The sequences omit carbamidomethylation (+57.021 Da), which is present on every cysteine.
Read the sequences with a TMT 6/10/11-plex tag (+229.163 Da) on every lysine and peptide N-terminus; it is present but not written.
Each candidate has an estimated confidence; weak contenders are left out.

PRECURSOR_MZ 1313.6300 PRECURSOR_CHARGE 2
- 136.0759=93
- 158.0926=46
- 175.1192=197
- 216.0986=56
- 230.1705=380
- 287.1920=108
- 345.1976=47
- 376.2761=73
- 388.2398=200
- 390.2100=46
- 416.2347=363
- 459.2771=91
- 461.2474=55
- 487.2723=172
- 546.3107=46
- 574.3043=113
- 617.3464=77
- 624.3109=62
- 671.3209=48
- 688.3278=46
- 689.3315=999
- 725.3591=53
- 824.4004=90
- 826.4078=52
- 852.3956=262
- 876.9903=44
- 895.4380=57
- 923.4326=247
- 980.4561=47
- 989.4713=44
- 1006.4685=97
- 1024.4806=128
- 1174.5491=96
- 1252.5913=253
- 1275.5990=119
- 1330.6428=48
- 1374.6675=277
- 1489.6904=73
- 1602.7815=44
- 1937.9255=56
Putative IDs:
1) GEASDYATLDVTGGAYTTYASQR: 99%
Modifications: only the fixed ones
Molecular formula: C110[13C]4H173N28[15N]O42
Calculated monoisotopic mass: 2625.2397 Da
Explained intensity: 93%
Backbone bonds with an ion: 19 of 22
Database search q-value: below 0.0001
Protein's organism: Mus musculus
Neutral mass: 2625.245 Da
Peaks accounted for: 136.0759 [imm(Y)], 158.0926 [y1-NH3], 175.1192 [y1], 216.0986 [int(SQ)], 230.1705 [whole tag], 287.1920 [b1], 388.2398 [a2], 390.2100 [y3], 416.2347 [b2], 459.2771 [a3], 461.2474 [y4], 487.2723 [b3], 546.3107 [a4], 574.3043 [b4], 624.3109 [y5], 671.3209 [b5-H2O], 689.3315 [b5], 725.3591 [y6], 824.4004 [a6], 826.4078 [y7], 852.3956 [b6], 895.4380 [a7], 923.4326 [b7], 989.4713 [y8], 1006.4685 [b8-H2O], 1024.4806 [b8], 1174.5491 [y11], 1252.5913 [b10], 1275.5990 [y12], 1374.6675 [y13], 1489.6904 [y14], 1602.7815 [y15], 1937.9255 [y18]

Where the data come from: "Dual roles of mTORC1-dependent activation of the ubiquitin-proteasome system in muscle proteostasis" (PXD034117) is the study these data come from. Sampled organism(s): Mus musculus. Experimental condition: material: skeletal muscle. Protease for the digest: trypsin. Data acquired on Q Exactive HF.